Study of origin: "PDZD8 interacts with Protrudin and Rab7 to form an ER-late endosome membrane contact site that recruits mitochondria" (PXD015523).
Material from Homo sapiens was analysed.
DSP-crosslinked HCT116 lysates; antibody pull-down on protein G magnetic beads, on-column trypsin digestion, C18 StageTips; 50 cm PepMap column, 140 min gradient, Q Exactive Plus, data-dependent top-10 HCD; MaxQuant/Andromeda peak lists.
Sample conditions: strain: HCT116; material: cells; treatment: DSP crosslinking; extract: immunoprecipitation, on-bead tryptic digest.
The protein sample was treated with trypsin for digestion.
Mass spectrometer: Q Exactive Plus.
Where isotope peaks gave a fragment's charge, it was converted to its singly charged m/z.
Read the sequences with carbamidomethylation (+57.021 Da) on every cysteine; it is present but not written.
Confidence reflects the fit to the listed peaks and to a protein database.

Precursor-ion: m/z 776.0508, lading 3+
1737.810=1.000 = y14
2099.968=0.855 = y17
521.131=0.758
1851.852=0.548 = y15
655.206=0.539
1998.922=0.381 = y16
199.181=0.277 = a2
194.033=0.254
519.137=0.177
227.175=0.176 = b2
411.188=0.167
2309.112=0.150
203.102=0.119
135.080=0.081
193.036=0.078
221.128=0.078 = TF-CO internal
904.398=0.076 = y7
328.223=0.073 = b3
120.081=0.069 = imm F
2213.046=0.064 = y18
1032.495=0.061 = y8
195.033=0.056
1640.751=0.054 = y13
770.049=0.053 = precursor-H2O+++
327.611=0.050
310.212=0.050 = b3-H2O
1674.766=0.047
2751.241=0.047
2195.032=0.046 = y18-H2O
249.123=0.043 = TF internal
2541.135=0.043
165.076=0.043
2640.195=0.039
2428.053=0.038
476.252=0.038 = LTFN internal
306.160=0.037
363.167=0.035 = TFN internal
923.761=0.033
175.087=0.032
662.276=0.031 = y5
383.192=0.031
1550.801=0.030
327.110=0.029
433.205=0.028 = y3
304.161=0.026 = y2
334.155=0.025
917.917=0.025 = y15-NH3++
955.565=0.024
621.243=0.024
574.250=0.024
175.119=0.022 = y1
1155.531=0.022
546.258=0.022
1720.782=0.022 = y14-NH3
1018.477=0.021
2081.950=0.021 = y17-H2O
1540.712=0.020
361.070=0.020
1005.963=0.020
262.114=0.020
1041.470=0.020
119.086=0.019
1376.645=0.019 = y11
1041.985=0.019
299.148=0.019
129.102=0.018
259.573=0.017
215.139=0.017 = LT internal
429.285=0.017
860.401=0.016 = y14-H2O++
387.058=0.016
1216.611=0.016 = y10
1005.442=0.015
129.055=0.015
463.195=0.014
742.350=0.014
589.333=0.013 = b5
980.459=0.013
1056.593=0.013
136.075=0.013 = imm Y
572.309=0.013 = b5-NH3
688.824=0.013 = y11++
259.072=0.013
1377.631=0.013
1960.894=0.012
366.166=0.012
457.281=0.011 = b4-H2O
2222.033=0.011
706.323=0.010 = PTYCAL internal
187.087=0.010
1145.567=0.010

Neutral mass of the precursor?
Result 2325.131 Da; calc: (m/z − 1.00728) × 3.

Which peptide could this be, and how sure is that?
LLTFNPTYCALKELNDEER (99%)

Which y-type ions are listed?
y1, y2, y3, y5, y7, y8, y10, y11, y13, y14, y15, y16, y17 and y18.

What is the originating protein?
Ubiquitin conjugation factor E4 A (UBE4A, Q14139), residues 457 to 475.